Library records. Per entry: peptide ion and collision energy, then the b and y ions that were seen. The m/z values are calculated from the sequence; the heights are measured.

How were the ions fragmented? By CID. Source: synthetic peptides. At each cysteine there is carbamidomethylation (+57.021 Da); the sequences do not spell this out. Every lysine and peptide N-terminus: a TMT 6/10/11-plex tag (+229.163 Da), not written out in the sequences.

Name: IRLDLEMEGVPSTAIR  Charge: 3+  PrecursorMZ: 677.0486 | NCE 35
230.648 <3> y4(2+)
250.181 <2> b2(2+)
322.690 <4> y6(2+)
343.254 <3> b1
364.237 <22> b4(2+)
420.779 <3> b5(2+)
460.288 <3> y4
485.300 <17> b6(2+)
547.320 <4> y5
550.820 <10> b7(2+)
595.298 <1> y11(2+)
612.439 <1> b3
615.342 <16> b8(2+)
644.373 <100> y6
693.387 <15> b10(2+)
709.353 <1> y13(2+)
727.466 <2> b4
741.913 <1> b11(2+)
743.441 <2> y7
785.429 <1> b12(2+)
800.462 <14> y8
835.953 <1> b13(2+)
840.550 <1> b5
843.946 <1> y15(2+)
871.471 <6> b14(2+)
928.013 <3> b15(2+)
929.505 <6> y9
969.593 <3> b6
1060.546 <4> y10
1100.634 <1> b7
1189.588 <1> y11
1229.676 <1> b8
1286.698 <5> b9
1302.672 <6> y12
1385.766 <5> b10

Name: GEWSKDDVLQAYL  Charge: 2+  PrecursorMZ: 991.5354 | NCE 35
416.234 <3> b2
581.319 <20> b6(2+)
602.314 <3> b3
638.832 <53> b7(2+)
688.367 <18> b8(2+)
689.346 <3> b4
706.413 <2> y6
744.909 <32> b9(2+)
783.922 <1> y11(2+)
808.938 <98> b10(2+)
821.440 <3> y7
844.456 <100> b11(2+)
848.443 <1> y12(2+)
925.988 <69> b12(2+)
936.467 <2> y8
1046.604 <1> b5
1161.630 <9> b6
1276.657 <6> b7
1375.726 <5> b8
1380.757 <1> y10
1488.810 <5> b9
1566.837 <2> y11

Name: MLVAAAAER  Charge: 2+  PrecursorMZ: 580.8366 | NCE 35
175.119 <28> y1
304.162 <4> y2
361.211 <67> b1
375.199 <7> y3
446.236 <26> y4
474.295 <71> b2
517.273 <23> y5
573.363 <52> b3
588.310 <44> y6
644.400 <47> b4
687.378 <71> y7
715.437 <61> b5
786.474 <75> b6
800.462 <100> y8
857.512 <60> b7
986.554 <96> b8

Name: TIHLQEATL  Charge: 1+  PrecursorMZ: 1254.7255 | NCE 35
444.302 <11> b2
581.361 <37> b3
694.445 <46> b4
811.431 <22> y7
822.503 <52> b5
924.515 <7> y8
951.546 <97> b6
1022.583 <100> b7
1123.631 <53> b8

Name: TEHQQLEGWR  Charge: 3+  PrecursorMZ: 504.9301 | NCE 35
175.119 <6> y1
299.163 <17> b3(2+)
330.677 <3> y5(2+)
331.218 <3> b1
361.198 <4> y2
363.193 <88> b4(2+)
394.706 <2> y6(2+)
418.220 <57> y3
427.222 <100> b5(2+)
458.735 <27> y7(2+)
460.260 <31> b2
483.764 <45> b6(2+)
527.265 <7> y8(2+)
547.262 <49> y4
548.285 <27> b7(2+)
576.796 <7> b8(2+)
591.786 <3> y9(2+)
597.319 <98> b3
660.346 <67> y5
669.836 <6> b9(2+)
725.378 <11> b4
788.405 <41> y6
853.437 <6> b5
916.464 <6> y7

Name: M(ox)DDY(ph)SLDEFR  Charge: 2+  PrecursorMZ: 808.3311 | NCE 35
322.187 <71> y2
377.206 <8> b1
451.230 <100> y3
492.233 <16> b2
566.257 <13> y4
607.260 <44> b3
620.232 <1> y9(2+)
679.341 <6> y5
766.373 <10> y6
850.289 <5> b4
937.321 <4> b5
1009.403 <92> y7
1050.405 <12> b6
1124.430 <45> y8
1165.432 <72> b7
1239.457 <19> y9
1294.475 <40> b8
1441.543 <12> b9

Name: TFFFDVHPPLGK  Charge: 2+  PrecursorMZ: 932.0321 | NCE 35
331.218 <1> b1
376.276 <4> y1
433.297 <6> y2
478.286 <3> b2
546.381 <6> y3
625.355 <6> b3
643.434 <13> y4
740.487 <100> y5
744.398 <2> b11(2+)
766.927 <2> y11(2+)
772.423 <5> b4
877.546 <11> y6
887.450 <52> b5
976.614 <19> y7
986.518 <28> b6
1091.641 <4> y8
1123.577 <45> b7
1220.630 <2> b8
1238.709 <4> y9
1385.778 <2> y10
1430.767 <1> b10
1487.788 <1> b11
1532.846 <1> y11